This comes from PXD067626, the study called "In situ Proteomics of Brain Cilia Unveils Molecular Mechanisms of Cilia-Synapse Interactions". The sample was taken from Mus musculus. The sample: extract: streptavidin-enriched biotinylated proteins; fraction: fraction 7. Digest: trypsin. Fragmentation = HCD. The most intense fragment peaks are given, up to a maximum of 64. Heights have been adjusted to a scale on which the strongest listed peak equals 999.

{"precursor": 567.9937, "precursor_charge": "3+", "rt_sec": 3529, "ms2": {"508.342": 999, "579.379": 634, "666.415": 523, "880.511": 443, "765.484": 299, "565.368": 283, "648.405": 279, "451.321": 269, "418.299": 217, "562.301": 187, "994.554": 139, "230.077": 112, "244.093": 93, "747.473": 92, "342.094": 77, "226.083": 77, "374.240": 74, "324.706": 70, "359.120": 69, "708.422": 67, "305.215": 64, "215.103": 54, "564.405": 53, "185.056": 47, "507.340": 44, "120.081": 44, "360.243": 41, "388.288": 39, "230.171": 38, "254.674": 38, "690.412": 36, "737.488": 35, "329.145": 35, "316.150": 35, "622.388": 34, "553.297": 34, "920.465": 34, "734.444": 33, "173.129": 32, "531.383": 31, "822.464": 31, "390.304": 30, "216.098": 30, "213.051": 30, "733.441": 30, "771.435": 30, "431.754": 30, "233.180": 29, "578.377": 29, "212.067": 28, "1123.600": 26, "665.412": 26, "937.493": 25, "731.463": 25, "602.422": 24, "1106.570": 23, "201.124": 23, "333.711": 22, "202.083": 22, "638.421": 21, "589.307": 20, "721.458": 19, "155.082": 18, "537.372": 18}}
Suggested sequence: [TMTpro]-LFTVDNEAGK[TMTpro]
ID confidence: firm
Mods: a TMTpro tag on the N-terminus and a TMTpro tag on K10; Chemical formula: C64[13C]14H126N14[15N]4O23; Calculated mass: 1700.9594 Da; Precursor error: -0.1 ppm; Protein match: Alanine--tRNA ligase, cytoplasmic (Aars1, Q8BGQ7); Protein positions: 889-898; Termini: one end was not made by the enzyme
Interpreted peaks: immonium F (120.081), int(TV-CO) (173.129), int(TV) (201.124), int(DN-CO) (202.083), int(VD) (215.103), int(NE-CO) (216.098), int(NE-H2O) (226.083), int(DN) (230.077), int(NE) (244.093), y2 2+ (254.674), intact tag (305.215), int(TVD) (316.150), int(VDN) (329.145), int(DNE) (359.120), a1 (390.304), b1 (418.299), y1 (451.321), y2 (508.342), a2 (537.372), b2 (565.368), y3 (579.379), a3 (638.421), b3-H2O (648.405), b3 (666.415), y4-H2O (690.412), y4 (708.422), a4 (737.488), b4-H2O (747.473), b4 (765.484), y5 (822.464), b5 (880.511), y6-NH3 (920.465), y6 (937.493), b6 (994.554), b7-NH3 (1106.570), b7 (1123.600)